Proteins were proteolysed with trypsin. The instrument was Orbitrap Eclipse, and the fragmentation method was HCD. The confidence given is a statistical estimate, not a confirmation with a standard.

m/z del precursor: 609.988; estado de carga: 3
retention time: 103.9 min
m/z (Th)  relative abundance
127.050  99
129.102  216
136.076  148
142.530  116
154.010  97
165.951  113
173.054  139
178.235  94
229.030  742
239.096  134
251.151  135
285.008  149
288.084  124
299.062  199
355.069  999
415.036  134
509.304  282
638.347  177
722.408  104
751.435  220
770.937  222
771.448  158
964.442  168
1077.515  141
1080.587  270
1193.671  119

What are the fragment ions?
129.10 y1-H2O, 173.05 b2, 288.08 b3, 509.30 y4, 638.35 y5, 722.41 y12^2, 751.44 y6, 770.94 y13^2, 964.44 b9, 1077.52 b10, 1080.59 y9, 1193.67 y10

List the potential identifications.
1) N(deam)GDPLHISELLESFKK	0.98

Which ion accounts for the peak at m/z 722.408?
Peak m/z 722.408 -> y12^2: the last 12 residues (LHISELLESFKK), charge 2+.

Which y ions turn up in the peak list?
y4, y5, y6, y9, y10, y12 and y13.

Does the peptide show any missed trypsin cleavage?
Missed cleavage count: 1; located after K15.

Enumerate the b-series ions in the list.
b2, b3, b9 and b10.